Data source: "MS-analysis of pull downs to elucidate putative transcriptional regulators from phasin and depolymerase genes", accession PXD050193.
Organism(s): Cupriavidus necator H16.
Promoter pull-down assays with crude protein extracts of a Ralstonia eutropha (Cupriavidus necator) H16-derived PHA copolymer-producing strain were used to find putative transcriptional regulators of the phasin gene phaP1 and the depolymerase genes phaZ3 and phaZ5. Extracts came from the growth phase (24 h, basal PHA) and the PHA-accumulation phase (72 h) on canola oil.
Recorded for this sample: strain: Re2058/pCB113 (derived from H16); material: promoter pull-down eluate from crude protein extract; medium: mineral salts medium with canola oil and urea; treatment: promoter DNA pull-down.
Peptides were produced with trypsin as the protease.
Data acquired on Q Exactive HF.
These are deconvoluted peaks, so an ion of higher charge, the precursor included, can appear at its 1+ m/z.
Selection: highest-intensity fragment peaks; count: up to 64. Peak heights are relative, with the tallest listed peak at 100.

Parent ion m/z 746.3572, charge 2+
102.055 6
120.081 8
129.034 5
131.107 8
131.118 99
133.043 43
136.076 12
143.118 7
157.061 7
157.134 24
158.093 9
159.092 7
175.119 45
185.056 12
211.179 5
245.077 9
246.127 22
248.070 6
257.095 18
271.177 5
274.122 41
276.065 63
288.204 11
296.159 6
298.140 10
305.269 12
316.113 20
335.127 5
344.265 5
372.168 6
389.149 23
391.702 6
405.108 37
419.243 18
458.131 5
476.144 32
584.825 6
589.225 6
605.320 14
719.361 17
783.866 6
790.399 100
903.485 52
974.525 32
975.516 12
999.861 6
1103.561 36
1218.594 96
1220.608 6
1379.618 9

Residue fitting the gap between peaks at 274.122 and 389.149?
Difference 115.027, in line with aspartate (D) (residue mass 115.027).

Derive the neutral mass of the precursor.
1490.700 Da, calculated as (m/z − 1.00728) × 2.

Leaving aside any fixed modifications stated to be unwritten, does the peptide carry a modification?
Yes, the peptide carries carbamidomethylation on C2.

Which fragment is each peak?
y1 (175.119), y2 (288.204), y3 (419.243), y4 (605.320), y5 (719.361), y6 (790.399), y7 (903.485), y8 (974.525), y9 (1103.561), y10 (1218.594), b2 (274.122), b3 (389.149), b5 (589.225), y1-17 (158.093), y2-17 (271.177), a2 (246.127), int(DE) (245.077), int(C[Carbamidomethyl]D-28) (248.070), int(C[Carbamidomethyl]D) (276.065), int(DEA) (316.113), int(ANW) (372.168), int(C[Carbamidomethyl]DE) (405.108), int(C[Carbamidomethyl]DEA) (476.144), immonium E (102.055), immonium C(cam) (133.043), immonium W (159.092)

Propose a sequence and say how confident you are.
IC[Carbamidomethyl]DEAIANWMLR - 0.99

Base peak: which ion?
Identity of m/z 790.399: y6 - the last 6 residues (ANWMLR), charge 1+.

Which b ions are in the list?
b2, b3 and b5.